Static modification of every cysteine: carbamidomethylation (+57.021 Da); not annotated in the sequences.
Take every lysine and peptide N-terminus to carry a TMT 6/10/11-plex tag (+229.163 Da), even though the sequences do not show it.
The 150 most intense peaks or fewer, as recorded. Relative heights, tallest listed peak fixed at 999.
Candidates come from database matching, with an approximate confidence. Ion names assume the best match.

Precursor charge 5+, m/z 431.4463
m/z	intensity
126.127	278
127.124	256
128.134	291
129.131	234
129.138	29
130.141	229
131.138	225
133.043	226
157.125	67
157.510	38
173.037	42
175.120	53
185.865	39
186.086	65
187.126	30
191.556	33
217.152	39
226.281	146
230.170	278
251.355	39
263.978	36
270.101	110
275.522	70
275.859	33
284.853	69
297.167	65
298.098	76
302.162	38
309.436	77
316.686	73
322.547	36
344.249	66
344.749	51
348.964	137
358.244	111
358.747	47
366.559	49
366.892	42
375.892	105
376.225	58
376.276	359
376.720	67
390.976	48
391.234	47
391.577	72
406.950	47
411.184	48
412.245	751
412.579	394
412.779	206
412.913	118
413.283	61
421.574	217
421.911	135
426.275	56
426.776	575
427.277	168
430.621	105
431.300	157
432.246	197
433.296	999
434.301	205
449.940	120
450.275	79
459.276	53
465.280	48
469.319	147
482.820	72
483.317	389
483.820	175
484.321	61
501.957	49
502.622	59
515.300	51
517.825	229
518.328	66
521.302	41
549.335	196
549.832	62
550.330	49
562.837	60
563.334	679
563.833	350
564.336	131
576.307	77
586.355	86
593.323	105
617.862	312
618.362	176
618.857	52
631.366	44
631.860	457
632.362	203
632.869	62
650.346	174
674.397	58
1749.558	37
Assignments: 376.276 y1; 433.296 y2; 217.152 y2++; 593.323 y3; 297.167 y3++; 650.346 y4; 358.244 b2++; 426.776 b3++; 284.853 b3+++; 483.317 b4++; 322.547 b4+++; 563.334 b5++; 375.892 b5+++; 631.860 b6++; 421.574 b6+++; 459.276 b7+++; 501.957 b8+++; 576.307 y3-NH3; 186.086 internal QG; 270.101 internal CH-CO; 298.098 internal CH; 133.043 immonium C(cam); 230.170 cleaved tag; 126.127 reporter; 127.124 reporter; 128.134 reporter; 129.131 reporter; 129.138 reporter; 130.141 reporter; 131.138 reporter; 358.747 b2++ isotope; 376.225 b5+++ isotope; 421.911 b6+++ isotope; 427.277 b3++ isotope; 434.301 y2 isotope; 483.820 b4++ isotope; 484.321 b4++ 2nd isotope; 563.833 b5++ isotope; 564.336 b5++ 2nd isotope; 632.362 b6++ isotope; 632.869 b6++ 2nd isotope
Interpretation: KQHICHIQGCGK
Match confidence: 99%
Not ruled out: none
Modified residues: only the fixed ones
Formula: C84[13C]12H160N25[15N]3O23S2
Monoisotopic mass: 2152.1966 Da
Explained intensity: 60%
Bonds covered: 10 of 11
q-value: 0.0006
Protein: Transcription factor Sp1 (SP1, P08047)
Position in protein: 624-635
Taxon: Homo sapiens
Residues the ladder does not order: K1-Q2

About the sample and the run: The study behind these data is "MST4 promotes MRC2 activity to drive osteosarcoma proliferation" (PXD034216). The origin of the sample is Homo sapiens. Sample conditions: strain: SaOS-2; material: osteosarcoma cells; tmt mix: MST4 overexpression and empty vector control, three replicates each. Peptides were generated by digestion with trypsin. Instrument: Orbitrap Fusion (fragmentation by HCD).